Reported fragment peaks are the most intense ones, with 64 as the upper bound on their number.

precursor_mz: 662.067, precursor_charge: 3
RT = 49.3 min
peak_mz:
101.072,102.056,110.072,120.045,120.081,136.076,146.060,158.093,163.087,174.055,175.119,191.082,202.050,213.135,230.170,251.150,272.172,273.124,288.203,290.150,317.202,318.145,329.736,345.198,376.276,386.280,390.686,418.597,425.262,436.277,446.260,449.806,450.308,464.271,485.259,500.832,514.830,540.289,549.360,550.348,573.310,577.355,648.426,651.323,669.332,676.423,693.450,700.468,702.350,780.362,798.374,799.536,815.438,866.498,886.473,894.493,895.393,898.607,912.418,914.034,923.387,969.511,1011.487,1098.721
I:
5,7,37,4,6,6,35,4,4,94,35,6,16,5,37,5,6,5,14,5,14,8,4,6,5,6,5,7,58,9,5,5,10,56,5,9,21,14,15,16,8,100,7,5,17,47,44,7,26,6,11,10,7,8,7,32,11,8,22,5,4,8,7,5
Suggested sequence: [TMT6plex]-DVEEIATVVVAK[TMT6plex]PR (0.99)
Modified residues: a TMT 6/10/11-plex tag on the N-terminus and a TMT 6/10/11-plex tag on K12 | Calculated mass: 1983.1770 Da | Intensity explained: 19% | Bonds covered: 10 of 13 | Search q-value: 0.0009 | Source protein: Protein LLP homolog (Llph, Q9D945) | Protein positions: 43-56 | Species: Mus musculus | Order not shown by the fragments: V2-E3, T7-V8, A11-K12
Fragment matches: imm E (102.06), y1-NH3+ (158.09), y1+ (175.12), intact tag (230.17), y2+ (272.17), a1+ (317.20), b1+ (345.20), y6++ (449.81), b3+ (573.31), y4+ (700.47), b4+ (702.35), y5+ (799.54), b5+ (815.44), b6+ (886.47), y6+ (898.61), b7-H2O+ (969.51), y8+ (1098.72)

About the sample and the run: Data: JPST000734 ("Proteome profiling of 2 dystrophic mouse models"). Sample species: Mus musculus. The sample: strain: C57BL/6 background; material: tibialis anterior muscle; health: mixed: healthy and Duchenne muscular dystrophy models; time: 16 weeks of age; multiplexed genotypes: wild type, mdx, mdx52 (3 mice each); fraction: IEF fraction 65. Protein digestion was performed with trypsin. Fragmentation was carried out by HCD, with Q Exactive as the instrument.